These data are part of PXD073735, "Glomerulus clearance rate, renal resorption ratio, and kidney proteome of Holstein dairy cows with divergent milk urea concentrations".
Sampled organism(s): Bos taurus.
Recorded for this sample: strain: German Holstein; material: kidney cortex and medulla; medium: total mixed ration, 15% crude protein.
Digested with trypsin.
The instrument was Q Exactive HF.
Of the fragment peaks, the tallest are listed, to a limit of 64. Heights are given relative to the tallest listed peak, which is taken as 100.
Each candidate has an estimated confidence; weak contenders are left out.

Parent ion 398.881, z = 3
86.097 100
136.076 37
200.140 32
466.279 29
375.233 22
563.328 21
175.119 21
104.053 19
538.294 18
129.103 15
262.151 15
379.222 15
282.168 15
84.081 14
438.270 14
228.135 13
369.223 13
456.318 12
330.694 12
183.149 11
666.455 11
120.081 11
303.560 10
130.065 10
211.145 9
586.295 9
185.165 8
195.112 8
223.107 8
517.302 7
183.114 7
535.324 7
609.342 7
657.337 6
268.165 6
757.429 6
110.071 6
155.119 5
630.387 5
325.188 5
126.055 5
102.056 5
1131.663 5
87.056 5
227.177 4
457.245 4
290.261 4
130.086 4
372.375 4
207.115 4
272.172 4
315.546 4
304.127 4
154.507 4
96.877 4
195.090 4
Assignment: KAAWEAYLSR [0.99]
Mods: none | Formula: C55H83N15O15 | Calculated monoisotopic mass: 1193.6193 Da | Explained intensity: 44% | Bond coverage: 6 of 9 | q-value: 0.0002 | Protein: Uridine 5'-monophosphate synthase (UMPS, P31754) | Observed mass: 1193.621 Da
Ion assignments: 84.081 -> imm K-17, 86.097 -> imm L/I, 102.056 -> imm E, 136.076 -> imm Y, 175.119 -> y1, 183.114 -> b2-17, 200.140 -> b2, 262.151 -> y2, 375.233 -> y3, 538.294 -> y4, 586.295 -> b5, 609.342 -> y5, 657.337 -> b6
Further peaks fit a co-eluting peptide: NLPLPPPPPPR, charge 3, m/z 398.90; its peaks: 228.135 -> b2, 272.172 -> y2, 325.188 -> b3, 369.223 -> y3, 438.270 -> b4, 466.279 -> y4, 535.324 -> b5, 563.328 -> y5